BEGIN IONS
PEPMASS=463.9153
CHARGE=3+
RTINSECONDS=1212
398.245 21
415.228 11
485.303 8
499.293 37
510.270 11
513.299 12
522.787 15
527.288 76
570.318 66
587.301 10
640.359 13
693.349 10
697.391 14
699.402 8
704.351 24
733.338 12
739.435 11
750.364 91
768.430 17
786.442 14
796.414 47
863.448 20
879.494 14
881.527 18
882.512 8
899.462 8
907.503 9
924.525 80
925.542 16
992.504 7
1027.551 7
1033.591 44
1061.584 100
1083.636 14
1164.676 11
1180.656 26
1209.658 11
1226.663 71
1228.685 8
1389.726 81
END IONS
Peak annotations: 693.349 y5, 750.364 y6, 863.448 y7, 992.504 y8, 398.245 b3, 527.288 b4, 640.359 b5, 697.391 b6, 768.430 b7, 924.525 b8, 1061.584 b9, 733.338 y6-NH3, 510.270 b4-NH3, 907.503 b8-NH3, 522.787 b9-NH3^2, 499.293 a4, 1033.591 a9, 1389.726 prec, 925.542 b8 M+1
Proposed peptide: RLQELGARHFY
Posterior probability: 99%
Precursor mass error: -5.2 ppm | Cleavages seen: 7 of 10 | From protein: Methionine synthase reductase (MTRR, Q9UBK8) | Protein's organism: Homo sapiens | Neutral mass: 1388.724 Da

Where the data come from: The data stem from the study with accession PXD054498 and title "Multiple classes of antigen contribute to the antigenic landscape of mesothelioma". Organism: Homo sapiens. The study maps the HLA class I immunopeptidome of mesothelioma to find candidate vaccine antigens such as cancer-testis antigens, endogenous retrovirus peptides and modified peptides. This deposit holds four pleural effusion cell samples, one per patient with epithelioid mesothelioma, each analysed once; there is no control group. Conditions of this sample: material: pleural effusion cells; clinical group: epithelioid malignant pleural mesothelioma; extract: HLA class I peptides (W6/32 immunoprecipitation). The peptides were not produced by a protease digestion step. The instrument in this experiment was Bruker Daltonics timsTOF series.